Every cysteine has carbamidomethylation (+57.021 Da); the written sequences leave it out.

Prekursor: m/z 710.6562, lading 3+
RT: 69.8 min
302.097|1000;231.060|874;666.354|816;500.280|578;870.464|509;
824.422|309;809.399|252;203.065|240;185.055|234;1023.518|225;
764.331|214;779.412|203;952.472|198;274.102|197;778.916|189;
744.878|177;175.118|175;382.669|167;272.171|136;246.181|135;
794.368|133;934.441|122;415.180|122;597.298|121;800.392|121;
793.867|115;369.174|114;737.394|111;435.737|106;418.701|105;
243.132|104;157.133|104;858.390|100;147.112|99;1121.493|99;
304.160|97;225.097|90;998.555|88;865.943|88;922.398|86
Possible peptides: {"DDALELQSHAQSAPS[+79.9663]PVER": 0.99}
Modifications: phosphorylation on S15
Share of listed intensity explained: 73%
Bonds covered: 10 of 18
Observed mass: 2128.947 Da
Order not shown by the fragments: L6-H9, A10-Q11, S12-A13, P14-S15, P16-V17
Annotation: 302.097 b_3 | 231.060 b_2 | 666.354 y_6-98 | 500.280 y_4 | 824.422 y_8-98 | 809.399 y_15-98(2+) | 203.065 a_2 | 1023.518 y_10-98 | 764.331 y_6 | 952.472 y_9-98 | 274.102 a_3 | 744.878 y_14-98(2+) | 175.118 y_1 | 382.669 y_6(2+) | 794.368 y_14(2+)+i | 415.180 b_4 | 793.867 y_14(2+) | 737.394 y_7-98 | 243.132 int(LE) | 858.390 y_15(2+) | 1121.493 y_10 | 304.160 y_2 | 225.097 int(SH) | 865.943 y_16-98(2+) | 922.398 y_8

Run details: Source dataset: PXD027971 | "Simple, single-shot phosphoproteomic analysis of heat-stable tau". Species in the dataset: Macaca mulatta and Rattus norvegicus. Sample conditions: material: dorsolateral prefrontal cortex; time: 25.3 years of age; age group: aged; extract: heat-stable fraction, TiO2 phosphopeptide enrichment. The protease used was trypsin. Note that the instrument was Q Exactive.